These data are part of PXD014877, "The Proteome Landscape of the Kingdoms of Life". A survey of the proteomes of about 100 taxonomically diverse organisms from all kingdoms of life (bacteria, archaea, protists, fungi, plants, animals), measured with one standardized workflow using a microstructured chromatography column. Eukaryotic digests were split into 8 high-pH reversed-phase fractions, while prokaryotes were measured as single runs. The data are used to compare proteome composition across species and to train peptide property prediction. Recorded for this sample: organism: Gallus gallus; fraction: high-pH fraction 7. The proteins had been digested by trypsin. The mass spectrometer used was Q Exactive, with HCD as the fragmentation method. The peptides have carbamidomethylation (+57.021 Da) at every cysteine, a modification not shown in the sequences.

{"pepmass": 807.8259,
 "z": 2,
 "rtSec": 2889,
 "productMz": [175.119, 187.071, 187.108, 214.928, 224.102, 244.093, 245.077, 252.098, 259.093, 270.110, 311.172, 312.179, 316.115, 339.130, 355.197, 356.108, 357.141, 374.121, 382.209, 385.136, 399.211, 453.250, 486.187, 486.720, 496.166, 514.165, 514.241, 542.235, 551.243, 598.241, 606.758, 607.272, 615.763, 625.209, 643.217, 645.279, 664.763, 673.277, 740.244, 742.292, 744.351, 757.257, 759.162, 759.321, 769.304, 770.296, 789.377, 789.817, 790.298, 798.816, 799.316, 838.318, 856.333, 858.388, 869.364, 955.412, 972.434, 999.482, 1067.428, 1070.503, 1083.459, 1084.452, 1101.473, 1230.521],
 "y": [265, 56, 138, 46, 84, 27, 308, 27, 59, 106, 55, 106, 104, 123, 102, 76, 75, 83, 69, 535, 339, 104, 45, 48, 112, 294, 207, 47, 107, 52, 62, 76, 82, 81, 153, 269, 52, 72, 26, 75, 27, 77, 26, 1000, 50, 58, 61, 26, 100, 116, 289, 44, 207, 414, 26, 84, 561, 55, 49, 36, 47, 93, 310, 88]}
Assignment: (-17.03)-QSADEENVNMDSHR, 0.99
Modified residues: cyclisation to pyroglutamate on the N-terminus
Mass error: -0.2 ppm
Intensity explained: 80%
Cleavages seen: 11 of 13
Assigned peaks:
y6: 759.32
y8: 972.43
b4: 385.14
y7: 858.39
y3: 399.21
y9: 1101.47
internal-DE: 245.08
parent-NH3++: 799.32
y5: 645.28
y1: 175.12
y4: 514.24
b8: 856.33
b6: 643.22
parent-H2O++: 798.82
b5-H2O: 496.17
y9++: 551.24
y2: 312.18
b3: 270.11
internal-ADE: 316.12
y9-NH3: 1084.45
y10: 1230.52
y8-NH3: 955.41
internal-DEE: 374.12
y10++: 615.76
b6-H2O: 625.21
b7: 757.26
internal-DEE-H2O: 356.11
a4: 357.14
y6-NH3: 742.29
y11++: 673.28
y10-H2O++: 606.76
internal-EE: 259.09
internal-AD: 187.07
y11-NH3++: 664.76
y8++: 486.72
y9-H2O: 1083.46
y9-H2O++: 542.24
b8-H2O: 838.32
b3-H2O: 252.10
internal-EN: 244.09
b7-NH3: 740.24